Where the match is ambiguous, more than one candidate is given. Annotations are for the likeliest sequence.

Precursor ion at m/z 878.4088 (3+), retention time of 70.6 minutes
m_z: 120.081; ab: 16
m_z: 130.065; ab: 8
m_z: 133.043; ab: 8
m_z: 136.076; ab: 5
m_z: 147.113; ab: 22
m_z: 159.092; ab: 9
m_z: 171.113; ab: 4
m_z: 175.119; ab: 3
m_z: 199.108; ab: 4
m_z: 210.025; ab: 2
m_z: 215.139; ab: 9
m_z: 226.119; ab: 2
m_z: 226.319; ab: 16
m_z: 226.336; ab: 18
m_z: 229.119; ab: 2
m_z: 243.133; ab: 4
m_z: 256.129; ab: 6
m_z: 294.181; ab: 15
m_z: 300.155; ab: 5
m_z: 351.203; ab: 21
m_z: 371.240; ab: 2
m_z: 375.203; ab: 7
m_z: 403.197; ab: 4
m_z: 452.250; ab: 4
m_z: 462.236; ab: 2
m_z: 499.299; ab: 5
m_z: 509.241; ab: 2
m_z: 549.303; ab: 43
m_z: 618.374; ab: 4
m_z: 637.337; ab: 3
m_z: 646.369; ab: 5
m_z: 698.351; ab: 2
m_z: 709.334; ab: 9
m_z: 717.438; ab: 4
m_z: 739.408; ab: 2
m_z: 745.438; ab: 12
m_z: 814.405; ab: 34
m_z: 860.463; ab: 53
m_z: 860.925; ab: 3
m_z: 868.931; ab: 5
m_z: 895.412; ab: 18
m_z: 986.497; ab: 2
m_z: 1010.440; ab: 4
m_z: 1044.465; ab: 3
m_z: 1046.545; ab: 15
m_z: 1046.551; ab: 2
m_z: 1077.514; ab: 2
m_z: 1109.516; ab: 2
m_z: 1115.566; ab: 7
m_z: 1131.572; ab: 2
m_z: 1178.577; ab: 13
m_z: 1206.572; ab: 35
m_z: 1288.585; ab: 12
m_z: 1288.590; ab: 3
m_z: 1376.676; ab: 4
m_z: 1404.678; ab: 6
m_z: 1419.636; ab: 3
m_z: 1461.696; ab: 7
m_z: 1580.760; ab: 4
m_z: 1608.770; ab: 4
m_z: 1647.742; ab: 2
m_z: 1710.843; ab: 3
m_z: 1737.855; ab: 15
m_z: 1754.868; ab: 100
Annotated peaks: 147.11 [y1 +K]; 509.24 [y5]; 637.34 [y6 +K]; 1044.47 [y9 +YED]; 1288.59 [y11 +PF]; 1419.64 [y12 +M]; 1647.74 [y14 +VE]; 243.13 [b2 +LE]; 300.16 [b3 +G]; 986.50 [b11]; 215.14 [a2]; 120.08 [imm. F]; 136.08 [imm. Y]
Top candidate: LEGAGSATVAEVEMPFYEDKSGMSK (prob. 90%)
Mods: none; Formula: C113H177N27O41S2; Matched intensity: 12%; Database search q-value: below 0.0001; Observed mass: 2632.205 Da; Order not fixed by the main ion series: L1-E2, A4-E11, V12-E13, P15-F16, Y17-D19, S21-S24
Probable second peptide in the scan: RTIQFVDWC(cam)PTGFK (2+), giving 294.18 [y2]; 351.20 [y3]; 371.24 [b3]; 452.25 [y4]; 499.30 [b4]; 549.30 [y5]; 646.37 [b5]; 709.33 [y6]; 745.44 [b6]; 860.46 [b7]; 895.41 [y7]; 1010.44 [y8]; 1046.55 [b8]; 1109.52 [y9]; 1206.57 [b9]; 1404.68 [b11]; 1461.70 [b12]; 1608.77 [b13]

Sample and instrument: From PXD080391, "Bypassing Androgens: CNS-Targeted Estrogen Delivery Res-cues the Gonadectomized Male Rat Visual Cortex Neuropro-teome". Species sampled: Rattus norvegicus. The sample: strain: Brown Norway; material: visual cortex. Proteolysis: trypsin. Note that the instrument was Orbitrap Exploris 480.